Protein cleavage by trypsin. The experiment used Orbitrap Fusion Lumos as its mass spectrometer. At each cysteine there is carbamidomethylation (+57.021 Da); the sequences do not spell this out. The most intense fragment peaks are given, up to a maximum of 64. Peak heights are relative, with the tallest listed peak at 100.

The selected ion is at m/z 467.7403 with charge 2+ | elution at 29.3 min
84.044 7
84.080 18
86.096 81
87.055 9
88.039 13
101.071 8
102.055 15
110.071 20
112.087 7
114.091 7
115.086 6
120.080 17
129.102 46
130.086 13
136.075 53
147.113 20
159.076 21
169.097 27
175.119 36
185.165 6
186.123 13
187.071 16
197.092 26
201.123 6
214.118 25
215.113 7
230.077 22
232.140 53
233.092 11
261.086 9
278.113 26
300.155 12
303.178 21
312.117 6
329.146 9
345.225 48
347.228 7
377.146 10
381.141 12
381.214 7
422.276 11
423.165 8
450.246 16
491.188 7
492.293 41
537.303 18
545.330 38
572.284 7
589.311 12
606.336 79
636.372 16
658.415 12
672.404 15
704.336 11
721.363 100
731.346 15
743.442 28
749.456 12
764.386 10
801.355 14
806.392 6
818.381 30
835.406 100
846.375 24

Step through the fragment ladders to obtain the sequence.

The precursor ion at m/z 467.7403 carries charge 2+, so its neutral mass is 933.466 Da.

y ladder, read from the C-terminal end, beginning with water plus a proton (19.018):
y1 175.119: +156.101 = R
y2 232.140: +57.021 = G
y3 345.225: +113.085 = L/I
y4 492.293: +147.068 = F
y5 606.336: +114.043 = N
y6 721.363: +115.027 = D
y7 835.406: +114.043 = N
Subtract the last y ion from the whole peptide (MH+): 99.07 = V

Stepping through the b ions from the N-terminus, beginning from a proton (1.007):
b2 214.118: +213.111 = a gap that may be G + R, or N + V (this step gives no order)
b3 329.146: +115.028 = D

Calculated mass 933.467 Da; matched peptide VNDNFLGR. Caveat: nothing in these steps tells L from I.

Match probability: 99%
Assigned peaks:
175.119  y1
232.140  y2
345.225  y3
492.293  y4
606.336  y5
721.363  y6
835.406  y7
214.118  b2
329.146  b3
215.113  y2-NH3
589.311  y5-NH3
704.336  y6-NH3
818.381  y7-NH3
197.092  b2-NH3
312.117  b3-NH3
186.123  a2
230.077  internal ND
377.146  internal DNF
491.188  internal NDNF
86.096  Imm-L/I
87.055  Imm-N
88.039  Imm-D
112.087  Imm-R-NH3
120.080  Imm-F
Probably mixed in: DALVDFKK, charge 2, m/z 468.26; its peaks: y1 147.113, b2 187.071, b3 300.155, y3 422.276, y4 537.303, y5 636.372, y6 749.456